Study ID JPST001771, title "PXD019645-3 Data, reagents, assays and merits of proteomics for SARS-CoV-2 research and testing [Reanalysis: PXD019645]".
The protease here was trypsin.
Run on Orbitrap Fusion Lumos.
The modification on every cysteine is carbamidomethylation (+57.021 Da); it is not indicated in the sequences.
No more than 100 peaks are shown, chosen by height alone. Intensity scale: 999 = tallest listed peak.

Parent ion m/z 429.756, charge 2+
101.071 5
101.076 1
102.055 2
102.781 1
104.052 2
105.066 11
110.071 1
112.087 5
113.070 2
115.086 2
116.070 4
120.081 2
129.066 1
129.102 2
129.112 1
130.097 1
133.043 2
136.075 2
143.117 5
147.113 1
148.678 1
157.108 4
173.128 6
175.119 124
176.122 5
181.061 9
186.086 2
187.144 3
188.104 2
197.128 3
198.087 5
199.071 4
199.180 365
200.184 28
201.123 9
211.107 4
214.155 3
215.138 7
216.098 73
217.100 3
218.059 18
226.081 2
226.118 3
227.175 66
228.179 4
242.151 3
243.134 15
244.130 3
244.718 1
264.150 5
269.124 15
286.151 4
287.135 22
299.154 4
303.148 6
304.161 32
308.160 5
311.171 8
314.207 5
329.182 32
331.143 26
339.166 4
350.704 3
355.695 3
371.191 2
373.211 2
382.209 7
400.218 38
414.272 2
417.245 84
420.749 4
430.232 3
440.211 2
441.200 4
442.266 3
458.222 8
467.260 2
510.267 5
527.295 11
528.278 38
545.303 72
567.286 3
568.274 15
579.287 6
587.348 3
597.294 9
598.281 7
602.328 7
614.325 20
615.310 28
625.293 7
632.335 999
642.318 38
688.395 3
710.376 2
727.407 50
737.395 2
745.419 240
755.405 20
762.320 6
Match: LLSQLER
Confidence: 0.25
Alternative assignments: LISQLER (0.25); IISQLER (0.25); ILSQLER (0.25)
Mass alone cannot separate the I and L versions.
Precursor neutral mass: 857.497 Da
Ion assignments for the leading candidate: y5+ = 632.335 | a2+ = 199.180 | y6+ = 745.419 | y1+ = 175.119 | y3+ = 417.245 | internal-SQ = 216.098 | y4+ = 545.303 | b2+ = 227.175 | y6-H2O+ = 727.407 | y4-NH3+ = 528.278 | y3-NH3+ = 400.218 | y2+ = 304.161 | internal-LSQ = 329.182 | y5-NH3+ = 615.310 | a2+ M+1 = 200.184 | y2-NH3+ = 287.135 | y5-H2O+ = 614.325 | internal-LE = 243.134 | y4-H2O+ = 527.295 | internal-LS = 201.123 | internal-SQLE = 458.222 | internal-LSQ-H2O = 311.171 | internal-LE-CO = 215.138 | internal-LS-CO = 173.128 | b3+ = 314.207 | imm. R-NH3 = 112.087 | imm. Q = 101.071 | y1+ M+1 = 176.122 | y5-NH3++ = 308.160 | internal-SQ-H2O = 198.087 | y4-H2O++ = 264.150 | b2+ M+1 = 228.179 | parent-H2O++ = 420.749 | y2-H2O+ = 286.151 | y1-H2O+ = 157.108 | b4+ = 442.266 | internal-SQ M+1 = 217.100 | internal-QL = 242.151 | internal-QL-CO = 214.155 | a4+ = 414.272 | y6++ = 373.211 | internal-QLE = 371.191 | internal-SQ-CO = 188.104 | imm. E = 102.055 | imm. R = 129.112